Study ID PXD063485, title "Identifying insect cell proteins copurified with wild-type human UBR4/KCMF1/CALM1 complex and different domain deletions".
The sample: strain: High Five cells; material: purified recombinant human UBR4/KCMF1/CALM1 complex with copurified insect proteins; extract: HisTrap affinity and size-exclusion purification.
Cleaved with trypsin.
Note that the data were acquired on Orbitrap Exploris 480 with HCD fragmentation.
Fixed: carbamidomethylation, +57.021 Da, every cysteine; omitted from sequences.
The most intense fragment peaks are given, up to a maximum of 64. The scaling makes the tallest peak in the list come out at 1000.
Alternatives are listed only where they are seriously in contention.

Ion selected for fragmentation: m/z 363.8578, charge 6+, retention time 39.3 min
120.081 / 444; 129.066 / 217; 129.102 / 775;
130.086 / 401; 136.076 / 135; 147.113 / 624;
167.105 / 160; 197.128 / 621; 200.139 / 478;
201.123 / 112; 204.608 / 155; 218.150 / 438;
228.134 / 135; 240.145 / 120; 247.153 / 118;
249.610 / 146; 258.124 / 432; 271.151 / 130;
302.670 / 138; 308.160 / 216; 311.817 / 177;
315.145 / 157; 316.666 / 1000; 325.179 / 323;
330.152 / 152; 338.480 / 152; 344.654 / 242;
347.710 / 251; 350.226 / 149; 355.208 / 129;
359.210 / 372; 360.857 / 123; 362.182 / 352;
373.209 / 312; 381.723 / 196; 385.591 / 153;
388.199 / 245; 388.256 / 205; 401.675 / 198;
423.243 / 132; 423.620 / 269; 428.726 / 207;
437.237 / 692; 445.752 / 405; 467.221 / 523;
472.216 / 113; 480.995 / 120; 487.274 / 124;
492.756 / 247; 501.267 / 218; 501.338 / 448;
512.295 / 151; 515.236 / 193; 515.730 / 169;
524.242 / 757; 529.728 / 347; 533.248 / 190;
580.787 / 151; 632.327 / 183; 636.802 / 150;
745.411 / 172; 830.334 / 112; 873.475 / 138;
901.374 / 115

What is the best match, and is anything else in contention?
QIHNRIQQLNFRDCHAK (99%)

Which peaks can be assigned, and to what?
120.081: immonium F, 129.102: y(1)-H2O, 130.086: y(1)-NH3, 147.113: y(1), 200.139: y(2)-H2O, 201.123: y(2)-NH3, 218.150: y(2), 228.134: int(LN), 249.610: y(4)-NH3++, 258.124: y(4)++, 271.151: int(NR), 311.817: y(7)+++, 316.666: b(5)-NH3++, 325.179: b(5)++, 355.208: y(3), 360.857: precursor-H2O^6, 362.182: b(3)-NH3, 373.209: b(6)-NH3++, 381.723: b(6)++, 437.237: b(7)-NH3++, 445.752: b(7)++, 467.221: y(7)++, 501.267: b(8)-NH3++, 512.295: int(NRIQ), 515.236: y(4), 515.730: y(8)-NH3++, 524.242: y(8)++, 533.248: int(NFRD), 580.787: y(9)++, 632.327: b(5)-NH3, 745.411: b(6)-NH3, 873.475: b(7)-NH3